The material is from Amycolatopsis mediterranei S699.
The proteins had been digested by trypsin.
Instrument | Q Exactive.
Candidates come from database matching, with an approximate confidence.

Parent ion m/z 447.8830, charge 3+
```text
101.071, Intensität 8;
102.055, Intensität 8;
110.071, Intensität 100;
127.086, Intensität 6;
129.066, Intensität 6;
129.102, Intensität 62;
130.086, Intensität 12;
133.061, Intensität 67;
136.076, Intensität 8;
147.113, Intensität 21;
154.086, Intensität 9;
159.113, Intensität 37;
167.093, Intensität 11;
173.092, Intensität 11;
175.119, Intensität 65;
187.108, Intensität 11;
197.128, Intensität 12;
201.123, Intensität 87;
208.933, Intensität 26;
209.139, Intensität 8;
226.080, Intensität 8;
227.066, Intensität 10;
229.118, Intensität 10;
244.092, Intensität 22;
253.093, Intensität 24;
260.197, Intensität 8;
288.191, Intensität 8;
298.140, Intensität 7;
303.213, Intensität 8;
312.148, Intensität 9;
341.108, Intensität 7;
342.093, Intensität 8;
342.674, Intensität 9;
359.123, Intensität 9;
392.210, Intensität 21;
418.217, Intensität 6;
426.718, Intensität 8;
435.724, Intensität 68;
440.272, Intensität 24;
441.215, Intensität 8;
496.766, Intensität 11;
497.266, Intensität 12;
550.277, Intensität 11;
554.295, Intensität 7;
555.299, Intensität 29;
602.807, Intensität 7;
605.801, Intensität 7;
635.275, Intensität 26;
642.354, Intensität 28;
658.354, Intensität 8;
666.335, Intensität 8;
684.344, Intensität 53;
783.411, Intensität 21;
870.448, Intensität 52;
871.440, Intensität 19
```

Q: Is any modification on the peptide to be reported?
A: Modifications to report: none.

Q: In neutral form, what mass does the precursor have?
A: 1340.627 Da, i.e. (m/z − 1.00728) × 3.

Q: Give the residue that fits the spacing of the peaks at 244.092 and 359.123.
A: The separation is 115.031, consistent with aspartate (D) at residue mass 115.027.

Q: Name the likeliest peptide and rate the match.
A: DQDISVEDHKR [confident, 99%]

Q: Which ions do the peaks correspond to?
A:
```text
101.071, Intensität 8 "immonium Q";
102.055, Intensität 8 "immonium E";
110.071, Intensität 100 "immonium H";
127.086, Intensität 6 "?";
129.066, Intensität 6 "?";
129.102, Intensität 62 "?";
130.086, Intensität 12 "?";
133.061, Intensität 67 "?";
136.076, Intensität 8 "?";
147.113, Intensität 21 "?";
154.086, Intensität 9 "?";
159.113, Intensität 37 "int(SV-CO)";
167.093, Intensität 11 "?";
173.092, Intensität 11 "?";
175.119, Intensität 65 "y1+";
187.108, Intensität 11 "int(SV)";
197.128, Intensität 12 "?";
201.123, Intensität 87 "int(IS)";
208.933, Intensität 26 "?";
209.139, Intensität 8 "?";
226.080, Intensität 8 "b2-H2O+";
227.066, Intensität 10 "b2-NH3+";
229.118, Intensität 10 "int(DI)";
244.092, Intensität 22 "b2+";
253.093, Intensität 24 "int(DH)";
260.197, Intensität 8 "?";
288.191, Intensität 8 "?";
298.140, Intensität 7 "?";
303.213, Intensität 8 "y2+";
312.148, Intensität 9 "?";
341.108, Intensität 7 "b3-H2O+";
342.093, Intensität 8 "b3-NH3+";
342.674, Intensität 9 "y5++";
359.123, Intensität 9 "b3+";
392.210, Intensität 21 "y6++";
418.217, Intensität 6 "?";
426.718, Intensität 8 "y7-H2O++";
435.724, Intensität 68 "y7++";
440.272, Intensität 24 "y3+";
441.215, Intensität 8 "?";
496.766, Intensität 11 "?";
497.266, Intensität 12 "?";
550.277, Intensität 11 "?";
554.295, Intensität 7 "?";
555.299, Intensität 29 "y4+";
602.807, Intensität 7 "?";
605.801, Intensität 7 "?";
635.275, Intensität 26 "?";
642.354, Intensität 28 "?";
658.354, Intensität 8 "?";
666.335, Intensität 8 "y5-H2O+";
684.344, Intensität 53 "y5+";
783.411, Intensität 21 "y6+";
870.448, Intensität 52 "y7+";
871.440, Intensität 19 "?"
```

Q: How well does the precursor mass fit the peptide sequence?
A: Referenced to the computed m/z of 447.8846, the error is -3.6 ppm.

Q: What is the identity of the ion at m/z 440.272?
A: The annotation at m/z 440.272 is y3+, which stands for the last 3 residues (HKR), charge 1+.

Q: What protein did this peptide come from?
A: Taurine dioxygenase (RAM_20185, A0A9R0U9C1), residues 67 to 77.

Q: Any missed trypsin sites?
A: Uncut after K10; total 1.